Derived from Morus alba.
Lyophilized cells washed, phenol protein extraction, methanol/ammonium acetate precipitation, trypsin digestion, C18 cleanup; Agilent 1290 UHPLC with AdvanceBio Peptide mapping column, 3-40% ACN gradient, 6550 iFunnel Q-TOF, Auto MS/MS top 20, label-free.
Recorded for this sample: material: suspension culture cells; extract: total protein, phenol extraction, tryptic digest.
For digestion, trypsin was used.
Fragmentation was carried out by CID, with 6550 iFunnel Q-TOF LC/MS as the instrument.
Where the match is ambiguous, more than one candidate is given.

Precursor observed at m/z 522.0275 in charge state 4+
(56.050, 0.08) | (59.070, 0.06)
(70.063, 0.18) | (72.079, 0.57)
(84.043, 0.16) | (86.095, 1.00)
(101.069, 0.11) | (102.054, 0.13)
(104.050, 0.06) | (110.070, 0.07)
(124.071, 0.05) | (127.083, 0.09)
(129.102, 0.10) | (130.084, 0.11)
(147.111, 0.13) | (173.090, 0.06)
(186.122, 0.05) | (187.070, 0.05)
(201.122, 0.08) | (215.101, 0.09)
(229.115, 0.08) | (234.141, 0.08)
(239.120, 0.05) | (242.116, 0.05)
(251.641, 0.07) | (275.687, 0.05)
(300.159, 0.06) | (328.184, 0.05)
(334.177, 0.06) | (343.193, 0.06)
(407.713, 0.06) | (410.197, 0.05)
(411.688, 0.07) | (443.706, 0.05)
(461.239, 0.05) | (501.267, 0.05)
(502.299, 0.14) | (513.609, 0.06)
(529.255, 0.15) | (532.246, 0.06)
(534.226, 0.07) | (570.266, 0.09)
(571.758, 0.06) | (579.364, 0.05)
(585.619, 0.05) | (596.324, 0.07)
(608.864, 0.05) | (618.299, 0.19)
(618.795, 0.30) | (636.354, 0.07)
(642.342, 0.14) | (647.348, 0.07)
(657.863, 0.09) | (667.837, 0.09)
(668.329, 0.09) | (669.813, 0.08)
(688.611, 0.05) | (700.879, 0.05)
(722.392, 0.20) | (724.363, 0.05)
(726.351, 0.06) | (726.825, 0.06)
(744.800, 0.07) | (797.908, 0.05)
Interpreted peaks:
- 86.095: imm(L/I)
- 722.392: y12(2+)
- 70.063: imm(P)
- 84.043: imm(E-H2O)
- 529.255: b6
- 642.342: b7
- 502.299: y4
- 102.054: imm(E)
- 147.111: y1
- 130.084: y1-NH3
- 129.102: y1-H2O
- 657.863: y11(2+)
- 234.141: y2
- 300.159: b3
- 501.267: a6
Candidates:
* LGESAAIEALKEWGQPK(carb)SK	very low, 20%
* LGESAAIEAIKEWGQPK(carb)SK	very low, 20%
Precursor neutral mass: 2084.081 Da